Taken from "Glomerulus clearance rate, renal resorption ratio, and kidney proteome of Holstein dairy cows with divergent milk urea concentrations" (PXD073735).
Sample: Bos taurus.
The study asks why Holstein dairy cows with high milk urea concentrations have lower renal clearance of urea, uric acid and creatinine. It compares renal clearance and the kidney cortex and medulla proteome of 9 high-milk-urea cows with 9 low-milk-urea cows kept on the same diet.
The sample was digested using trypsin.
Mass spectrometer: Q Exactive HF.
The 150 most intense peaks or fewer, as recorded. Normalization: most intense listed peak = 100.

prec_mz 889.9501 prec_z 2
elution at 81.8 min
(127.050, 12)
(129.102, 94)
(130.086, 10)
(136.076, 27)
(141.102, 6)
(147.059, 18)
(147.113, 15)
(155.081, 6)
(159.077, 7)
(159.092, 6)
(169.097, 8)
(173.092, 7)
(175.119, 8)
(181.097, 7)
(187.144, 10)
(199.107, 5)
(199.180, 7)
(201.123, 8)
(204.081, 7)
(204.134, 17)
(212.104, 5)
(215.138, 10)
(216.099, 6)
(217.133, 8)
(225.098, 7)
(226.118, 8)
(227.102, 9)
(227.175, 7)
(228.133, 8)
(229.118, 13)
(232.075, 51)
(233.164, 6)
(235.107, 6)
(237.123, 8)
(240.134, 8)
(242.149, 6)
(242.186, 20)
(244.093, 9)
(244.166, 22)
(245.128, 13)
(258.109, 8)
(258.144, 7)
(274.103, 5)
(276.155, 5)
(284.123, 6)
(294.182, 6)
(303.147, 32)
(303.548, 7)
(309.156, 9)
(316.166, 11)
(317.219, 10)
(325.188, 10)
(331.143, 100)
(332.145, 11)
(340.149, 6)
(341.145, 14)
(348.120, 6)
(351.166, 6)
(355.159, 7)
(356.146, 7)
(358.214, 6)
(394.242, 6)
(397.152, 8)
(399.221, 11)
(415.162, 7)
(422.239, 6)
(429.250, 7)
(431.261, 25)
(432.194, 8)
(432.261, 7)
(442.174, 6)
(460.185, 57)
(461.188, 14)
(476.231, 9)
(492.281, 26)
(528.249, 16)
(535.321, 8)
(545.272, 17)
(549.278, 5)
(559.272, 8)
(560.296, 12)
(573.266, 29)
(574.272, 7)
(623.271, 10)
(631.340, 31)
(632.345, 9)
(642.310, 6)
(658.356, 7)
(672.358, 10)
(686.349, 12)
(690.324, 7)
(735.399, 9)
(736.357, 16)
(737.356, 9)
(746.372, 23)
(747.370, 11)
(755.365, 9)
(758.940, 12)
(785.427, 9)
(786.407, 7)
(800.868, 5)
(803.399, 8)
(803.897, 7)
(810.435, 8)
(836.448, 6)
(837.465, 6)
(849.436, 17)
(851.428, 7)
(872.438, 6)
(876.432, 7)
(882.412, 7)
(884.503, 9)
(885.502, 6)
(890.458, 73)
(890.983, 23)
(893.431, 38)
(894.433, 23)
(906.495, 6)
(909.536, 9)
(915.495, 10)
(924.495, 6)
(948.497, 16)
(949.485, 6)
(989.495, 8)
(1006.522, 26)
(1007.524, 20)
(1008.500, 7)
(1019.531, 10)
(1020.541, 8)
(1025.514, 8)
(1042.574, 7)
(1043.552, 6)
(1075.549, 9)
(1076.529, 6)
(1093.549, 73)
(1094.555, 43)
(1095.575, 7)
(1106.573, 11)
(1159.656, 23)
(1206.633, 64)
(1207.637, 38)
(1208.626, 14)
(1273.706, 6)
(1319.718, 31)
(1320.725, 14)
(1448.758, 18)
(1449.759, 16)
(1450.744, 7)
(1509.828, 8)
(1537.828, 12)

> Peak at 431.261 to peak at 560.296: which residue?
A difference of 129.035 is observed; it matches glutamate (E), residue mass 129.043.

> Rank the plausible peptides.
* C(+71.04)GVEILSLFDAENLGK (confidence 99%)

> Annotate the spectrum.
b3+	331.14
y1-H2O+	129.10
y10+	1093.55
y11+	1206.63
b4+	460.19
b2+	232.08
y10+ 13C	1094.56
y8+	893.43
y11+ 13C	1207.64
a3+	303.15
y12+	1319.72
y6+	631.34
b5+	573.27
y9+	1006.52
y4+	431.26
y8+ 13C	894.43
y7+	746.37
y9+ 13C	1007.52
a1+	147.06
y13+	1448.76
a5+	545.27
y2+	204.13
y13+ 13C	1449.76
y1+	147.11
y12+ 13C	1320.73
b4+ 13C	461.19
int. VE	229.12
y5+	560.30
b6+	686.35
b3+ 13C	332.15
int. GVEI	399.22
y7+ 13C	747.37
y3+	317.22
y1-NH3+	130.09
y10-H2O+	1075.55
int. EN	244.09
b7-H2O+	755.37
y6+ 13C	632.35
int. NL	228.13
y9-NH3+	989.50
int. LS	201.12
b5+ 13C	574.27
int. IL-CO	199.18
a6+	658.36
y4+ 13C	432.26
int. IL	227.18
a2+	204.08
b4-H2O+	442.17
y10-NH3+	1076.53
int. EN-CO	216.10
Probably co-isolated: LKPAFIKPYGTVTAANSSFLTDGASAVLIM(+15.99)AEEK, charge 4, m/z 889.97; its peaks: b2+ 242.19, y2+ 276.16, y4+ 476.23, y5+ 623.27, y6+ 736.36, y7+ 849.44, y10+ 1106.57